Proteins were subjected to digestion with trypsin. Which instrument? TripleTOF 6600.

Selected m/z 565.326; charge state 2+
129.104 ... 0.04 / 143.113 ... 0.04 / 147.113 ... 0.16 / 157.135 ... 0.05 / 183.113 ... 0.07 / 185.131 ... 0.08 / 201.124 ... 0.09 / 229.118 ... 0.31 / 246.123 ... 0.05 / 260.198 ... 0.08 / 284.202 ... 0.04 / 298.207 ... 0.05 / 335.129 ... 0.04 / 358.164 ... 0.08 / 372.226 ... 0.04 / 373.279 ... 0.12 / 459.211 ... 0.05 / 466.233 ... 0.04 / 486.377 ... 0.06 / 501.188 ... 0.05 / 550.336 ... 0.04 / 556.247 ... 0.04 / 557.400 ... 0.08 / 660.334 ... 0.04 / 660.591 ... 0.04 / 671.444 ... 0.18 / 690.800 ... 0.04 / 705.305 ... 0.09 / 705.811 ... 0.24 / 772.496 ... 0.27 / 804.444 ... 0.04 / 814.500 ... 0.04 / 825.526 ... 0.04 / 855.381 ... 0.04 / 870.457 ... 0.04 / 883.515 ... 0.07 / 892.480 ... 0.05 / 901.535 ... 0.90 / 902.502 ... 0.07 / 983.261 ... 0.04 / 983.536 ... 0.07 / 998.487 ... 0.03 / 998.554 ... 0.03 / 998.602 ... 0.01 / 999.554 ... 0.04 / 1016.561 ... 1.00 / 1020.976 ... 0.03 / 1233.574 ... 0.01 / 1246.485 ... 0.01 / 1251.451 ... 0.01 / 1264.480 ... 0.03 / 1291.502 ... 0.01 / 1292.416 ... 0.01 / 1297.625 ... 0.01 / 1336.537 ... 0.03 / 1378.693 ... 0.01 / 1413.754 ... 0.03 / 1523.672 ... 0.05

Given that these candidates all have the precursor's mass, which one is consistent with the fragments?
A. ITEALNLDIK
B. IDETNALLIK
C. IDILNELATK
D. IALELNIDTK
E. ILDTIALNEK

IDETNALLIK, choice B. Looking at matched b and y ions, we get 5 for A, 13 for B, 5 for C, 5 for D and 3 for E.

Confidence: very strong
Annotated peaks: 147.113 is y1 +K, 260.198 is y2 +I, 373.279 is y3 +L, 557.400 is y5 +AL, 671.444 is y6 +N, 772.496 is y7 +T, 901.535 is y8 +E, 1016.561 is y9 +D, 229.118 is b2 +ID, 358.164 is b3 +E, 459.211 is b4 +T, 870.457 is b8, 983.536 is b9 +I, 883.515 is y8-H2O, 998.554 is y9-H2O, 999.554 is y9-NH3, 201.124 is a2